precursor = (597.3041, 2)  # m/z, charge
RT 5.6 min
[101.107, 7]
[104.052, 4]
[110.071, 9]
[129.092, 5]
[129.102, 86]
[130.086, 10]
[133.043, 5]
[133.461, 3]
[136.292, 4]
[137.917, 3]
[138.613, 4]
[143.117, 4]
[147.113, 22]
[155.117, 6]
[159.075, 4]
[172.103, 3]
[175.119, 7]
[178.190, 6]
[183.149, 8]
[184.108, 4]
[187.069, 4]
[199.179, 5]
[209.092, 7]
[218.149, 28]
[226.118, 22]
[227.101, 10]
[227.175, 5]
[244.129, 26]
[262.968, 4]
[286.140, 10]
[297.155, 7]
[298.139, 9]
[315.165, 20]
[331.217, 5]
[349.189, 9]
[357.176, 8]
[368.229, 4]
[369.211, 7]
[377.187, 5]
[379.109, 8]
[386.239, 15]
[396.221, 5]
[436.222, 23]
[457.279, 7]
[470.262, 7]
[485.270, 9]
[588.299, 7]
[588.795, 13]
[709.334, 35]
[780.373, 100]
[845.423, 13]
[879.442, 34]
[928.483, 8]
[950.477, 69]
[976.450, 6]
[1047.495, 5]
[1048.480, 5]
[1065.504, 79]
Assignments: y(1) +K 147.113 | y(2) +A 218.149 | y(3) +M 349.189 | y(4) +S 436.222 | y(6) +LC(+57.02) 709.334 | y(7) +A 780.373 | y(8) +V 879.442 | y(9) +A 950.477 | y(10) +D 1065.504 | b(2) +KD 244.129 | b(3) +A 315.165 | b(5) +VA 485.270 | b(8) +LC(+57.02)S 845.423 | b(9) +M 976.450 | b(10) +A 1047.495 | y(1)-H2O 129.102 | y(1)-NH3 130.086 | y(10)-NH3 1048.480 | b(2)-H2O 226.118 | b(2)-NH3 227.101 | b(3)-H2O 297.155 | b(3)-NH3 298.139 | b(4)-H2O 396.221 | a(1) 101.107 | a(5) 457.279 | parent-H2O²⁺ 588.299 | parent-NH3²⁺ 588.795 | internal DA-CO 159.075 | internal DA 187.069 | internal DAV 286.140 | internal DAVA 357.176 | internal C(+57.02)SM 379.109 | imm(M) 104.052 | imm(C(cam)) 133.043
Hits:
1. KDAVALC(+57.02)SMAK | 99%
Mods: carbamidomethylation on C7; Elemental formula: C49H88N14O16S2; Calculated monoisotopic mass: 1192.5944 Da; Intensity explained: 84%; Backbone bonds with an ion: 9 of 10; Precursor neutral mass: 1192.594 Da; Order not fixed by the main ion series: L6-C7

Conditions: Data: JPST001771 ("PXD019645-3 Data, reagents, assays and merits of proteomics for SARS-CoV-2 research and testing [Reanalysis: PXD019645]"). The sample: material: cells. The proteins were cleaved with trypsin. Acquired on Orbitrap Fusion Lumos.